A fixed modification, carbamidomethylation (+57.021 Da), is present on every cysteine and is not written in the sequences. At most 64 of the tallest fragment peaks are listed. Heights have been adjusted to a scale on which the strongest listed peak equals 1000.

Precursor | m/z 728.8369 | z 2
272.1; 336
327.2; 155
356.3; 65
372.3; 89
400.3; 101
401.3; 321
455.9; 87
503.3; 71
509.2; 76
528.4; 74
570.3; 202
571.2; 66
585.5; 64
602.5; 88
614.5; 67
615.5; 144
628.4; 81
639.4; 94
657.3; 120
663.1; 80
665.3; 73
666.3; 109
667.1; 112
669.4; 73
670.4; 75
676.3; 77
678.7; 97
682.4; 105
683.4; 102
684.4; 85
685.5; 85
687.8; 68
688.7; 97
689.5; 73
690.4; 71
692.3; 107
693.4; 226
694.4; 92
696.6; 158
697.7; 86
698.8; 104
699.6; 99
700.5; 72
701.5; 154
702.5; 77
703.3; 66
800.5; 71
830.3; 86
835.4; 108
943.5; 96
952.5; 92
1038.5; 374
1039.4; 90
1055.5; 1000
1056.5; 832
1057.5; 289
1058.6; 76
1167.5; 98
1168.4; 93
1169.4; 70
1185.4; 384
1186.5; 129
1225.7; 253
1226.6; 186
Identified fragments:
m/z 272.1: y(2)
m/z 327.2: b(3)
m/z 356.3: y(6)-H2O(2+)
m/z 401.3: y(3)
m/z 570.3: b(5)
m/z 571.2: b(5) isotope
m/z 615.5: y(5)
m/z 639.4: b(6)-H2O
m/z 657.3: b(6)
m/z 800.5: y(7)
m/z 943.5: b(9)
m/z 1038.5: b(10)-H2O
m/z 1039.4: b(10)-H2O isotope
m/z 1167.5: b(11)-H2O
m/z 1185.4: b(11)
m/z 1186.5: b(11) isotope
Candidates:
#1 (pyro)-QTNENSANTLEPR | 99%
Mods: cyclisation to pyroglutamate on the N-terminus | Precursor mass error: +0.2 ppm | Source protein: Eukaryotic translation initiation factor 3 subunit (TCDM_06133, V5BLM5) | Position in protein: 353-365 | Organism: Trypanosoma cruzi | Measured neutral mass: 1455.659 Da | Order taken from the database: Q1-N3, E4-N5, A7-N8, P12-R13

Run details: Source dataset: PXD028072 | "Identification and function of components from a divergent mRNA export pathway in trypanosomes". The biological source of the sample is Trypanosoma cruzi Dm28c. Experimental condition: strain: Dm28c; genotype: wild type. The protein sample was treated with trypsin for digestion. Acquisition was done on LTQ Orbitrap XL ETD. The fragment scans are low resolution (about ±0.5 m/z).